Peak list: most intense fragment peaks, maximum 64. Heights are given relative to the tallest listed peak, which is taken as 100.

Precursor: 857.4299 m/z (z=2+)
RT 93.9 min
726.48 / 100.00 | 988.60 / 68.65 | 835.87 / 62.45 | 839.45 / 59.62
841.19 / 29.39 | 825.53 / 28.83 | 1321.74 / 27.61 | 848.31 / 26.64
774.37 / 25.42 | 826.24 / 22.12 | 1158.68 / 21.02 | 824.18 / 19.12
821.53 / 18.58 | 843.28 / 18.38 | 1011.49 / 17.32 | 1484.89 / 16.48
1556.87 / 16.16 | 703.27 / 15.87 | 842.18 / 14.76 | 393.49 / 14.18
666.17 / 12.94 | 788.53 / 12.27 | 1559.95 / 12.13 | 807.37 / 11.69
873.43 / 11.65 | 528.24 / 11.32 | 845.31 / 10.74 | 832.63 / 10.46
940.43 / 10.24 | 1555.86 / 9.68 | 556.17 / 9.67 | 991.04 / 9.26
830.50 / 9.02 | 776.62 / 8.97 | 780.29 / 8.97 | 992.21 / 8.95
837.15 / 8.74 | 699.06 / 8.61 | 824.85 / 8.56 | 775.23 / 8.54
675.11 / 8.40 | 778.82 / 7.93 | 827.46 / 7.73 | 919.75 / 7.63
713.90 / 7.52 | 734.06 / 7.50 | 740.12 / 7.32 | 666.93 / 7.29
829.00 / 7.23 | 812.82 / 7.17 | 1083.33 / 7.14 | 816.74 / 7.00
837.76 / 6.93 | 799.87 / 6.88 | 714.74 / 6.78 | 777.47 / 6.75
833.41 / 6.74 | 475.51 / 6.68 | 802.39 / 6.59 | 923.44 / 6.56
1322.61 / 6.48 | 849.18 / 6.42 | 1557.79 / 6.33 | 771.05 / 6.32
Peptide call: [TMT6plex]-YYFAVDTMYVGR
Probability correct: 0.99
Modified residues: a TMT 6/10/11-plex tag on the N-terminus; Monoisotopic mass: 1712.8435 Da; Error: +1.0 ppm; Matched intensity: 43%; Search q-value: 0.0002; Protein: Protein YIF1B (YIF1B, Q5BJH7); Organism: Homo sapiens; Order not shown by the fragments: T7-R12
Assignments: 726.48: y6, 841.19: y7, 940.43: y8, 1011.49: y9, 1158.68: y10, 1321.74: y11, 393.49: b1, 556.17: b2, 703.27: b3, 774.37: b4, 873.43: b5, 988.60: b6, 923.44: y8-NH3, 528.24: a2, 848.31: parent-H2O^2, 775.23: b4 13C, 842.18: y7 13C, 1322.61: y11 13C

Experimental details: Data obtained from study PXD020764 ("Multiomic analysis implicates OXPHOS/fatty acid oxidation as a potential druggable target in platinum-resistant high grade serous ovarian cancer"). organism=Homo sapiens. Experimental condition: material: cells; health: high grade serous ovarian cancer; extract: acetyl-lysine peptide enrichment (acetylome); multiplexed conditions: cell line pairs (platinum-sensitive and resistant), carboplatin 8 h, 24 h or vehicle, plus bridge channel. The digest was prepared with trypsin. Instrument: Orbitrap Fusion, CID. Fragment masses are of low resolution, good to about 0.5 m/z.